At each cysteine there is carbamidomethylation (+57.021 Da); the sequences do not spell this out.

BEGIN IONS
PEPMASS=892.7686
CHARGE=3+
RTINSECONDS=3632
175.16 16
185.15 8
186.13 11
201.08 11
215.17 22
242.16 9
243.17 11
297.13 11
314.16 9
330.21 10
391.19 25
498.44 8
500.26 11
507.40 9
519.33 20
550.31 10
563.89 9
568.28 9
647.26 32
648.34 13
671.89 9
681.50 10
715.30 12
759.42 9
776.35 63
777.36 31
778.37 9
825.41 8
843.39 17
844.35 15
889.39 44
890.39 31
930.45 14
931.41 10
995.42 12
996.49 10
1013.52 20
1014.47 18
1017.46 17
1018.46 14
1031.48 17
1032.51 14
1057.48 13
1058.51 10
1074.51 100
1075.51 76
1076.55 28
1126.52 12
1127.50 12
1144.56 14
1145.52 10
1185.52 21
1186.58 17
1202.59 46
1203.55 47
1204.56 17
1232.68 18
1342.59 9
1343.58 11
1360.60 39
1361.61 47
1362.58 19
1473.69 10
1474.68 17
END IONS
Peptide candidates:
1) EITSHFQSTLTDIQGQIEQQSER picked at isotope +1: very likely, 85%
2) none of these: long shot, 15%
Modified residues: none; Elemental formula: C112H179N33O43; Calculated monoisotopic mass: 2674.2835 Da; Explained intensity: 66%; From protein: Beta-taxilin (TXLNB, Q8N3L3); Protein positions: 245-267; Taxon: Homo sapiens; Neutral mass: 2675.284 Da (M+1 peak); Stretches of unproven order: E1-I2, T3-H5, T11-D12, S21-E22
Marked peaks: 175.16 (y1), 215.17 (a2), 243.17 (b2), 391.19 (y3), 519.33 (y4), 550.31 (b5-H2O), 568.28 (b5), 647.26 (y5), 648.34 (y5 isotope), 671.89 (b12-H2O++), 715.30 (b6), 776.35 (y6), 777.36 (y6 isotope), 825.41 (b7-H2O), 843.39 (b7), 889.39 (y7), 890.39 (y7 isotope), 930.45 (b8), 931.41 (b8 isotope), 1013.52 (b9-H2O), 1017.46 (y8), 1018.46 (y8 isotope), 1031.48 (b9), 1057.48 (y9-NH3), 1058.51 (y9-NH3 isotope), 1074.51 (y9), 1075.51 (y9 isotope), 1126.52 (b10-H2O), 1144.56 (b10), 1145.52 (b10 isotope), 1185.52 (y10-NH3), 1202.59 (y10), 1342.59 (b12-H2O), 1343.58 (b12-NH3), 1360.60 (b12), 1473.69 (b13)

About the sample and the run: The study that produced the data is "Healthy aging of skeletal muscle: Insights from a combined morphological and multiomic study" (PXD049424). Sampled organism(s): Homo sapiens. Experimental condition: material: skeletal muscle biopsy; clinical group: healthy (no neuromuscular disorder); extract: whole tissue protein lysate, tryptic digest. The protease here was trypsin. Instrument used: Orbitrap Fusion Lumos. Fragmentation used: HCD. MS2 resolution: low (0.5 m/z tolerance).